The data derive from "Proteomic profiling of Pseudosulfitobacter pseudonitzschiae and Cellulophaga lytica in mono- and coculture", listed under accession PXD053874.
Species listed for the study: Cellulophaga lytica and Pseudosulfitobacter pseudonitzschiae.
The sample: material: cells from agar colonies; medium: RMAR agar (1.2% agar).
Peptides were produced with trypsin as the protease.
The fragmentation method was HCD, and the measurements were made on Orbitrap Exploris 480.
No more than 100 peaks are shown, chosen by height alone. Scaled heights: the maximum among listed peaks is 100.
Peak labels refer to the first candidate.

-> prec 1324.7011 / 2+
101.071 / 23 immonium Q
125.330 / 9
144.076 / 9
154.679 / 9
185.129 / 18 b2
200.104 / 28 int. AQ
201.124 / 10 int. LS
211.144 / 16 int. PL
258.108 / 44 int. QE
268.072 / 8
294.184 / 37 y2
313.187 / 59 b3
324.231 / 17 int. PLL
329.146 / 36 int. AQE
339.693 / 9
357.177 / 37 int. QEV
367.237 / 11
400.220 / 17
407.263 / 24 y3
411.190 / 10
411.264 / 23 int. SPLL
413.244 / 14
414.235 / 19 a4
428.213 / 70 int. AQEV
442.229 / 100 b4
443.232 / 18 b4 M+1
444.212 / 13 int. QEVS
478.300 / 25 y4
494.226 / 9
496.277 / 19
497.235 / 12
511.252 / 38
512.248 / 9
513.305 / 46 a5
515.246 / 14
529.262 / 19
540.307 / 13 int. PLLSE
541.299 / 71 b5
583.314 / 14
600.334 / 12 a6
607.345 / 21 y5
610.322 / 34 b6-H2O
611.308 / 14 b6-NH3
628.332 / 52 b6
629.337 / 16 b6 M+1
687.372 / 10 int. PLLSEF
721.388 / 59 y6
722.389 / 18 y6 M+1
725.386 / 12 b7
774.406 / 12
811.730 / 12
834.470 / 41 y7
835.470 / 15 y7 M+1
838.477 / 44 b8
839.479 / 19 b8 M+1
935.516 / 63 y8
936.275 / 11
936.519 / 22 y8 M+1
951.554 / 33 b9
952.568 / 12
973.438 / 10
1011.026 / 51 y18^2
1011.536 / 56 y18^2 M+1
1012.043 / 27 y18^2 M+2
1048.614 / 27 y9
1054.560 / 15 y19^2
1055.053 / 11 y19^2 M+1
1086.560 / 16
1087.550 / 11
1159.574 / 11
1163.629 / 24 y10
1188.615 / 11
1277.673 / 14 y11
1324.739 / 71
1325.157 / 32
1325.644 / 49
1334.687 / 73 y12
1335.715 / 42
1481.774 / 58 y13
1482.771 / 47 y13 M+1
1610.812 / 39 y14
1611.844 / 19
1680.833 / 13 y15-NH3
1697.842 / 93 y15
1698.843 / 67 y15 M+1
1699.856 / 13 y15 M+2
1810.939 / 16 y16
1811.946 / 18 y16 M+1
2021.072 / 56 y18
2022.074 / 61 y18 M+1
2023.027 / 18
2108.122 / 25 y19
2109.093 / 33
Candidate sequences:
* IAQEVSPLLSEFGNDITLNEALFK (99%)
Elemental formula: C120H190N28O39 | Theoretical neutral mass: 2647.3745 Da | Precursor error: +5.0 ppm | Share of listed intensity explained: 77% | Organism: Cellulophaga lytica | Observed mass: 2647.388 Da | Stretches of unproven order: I1-A2, F23-K24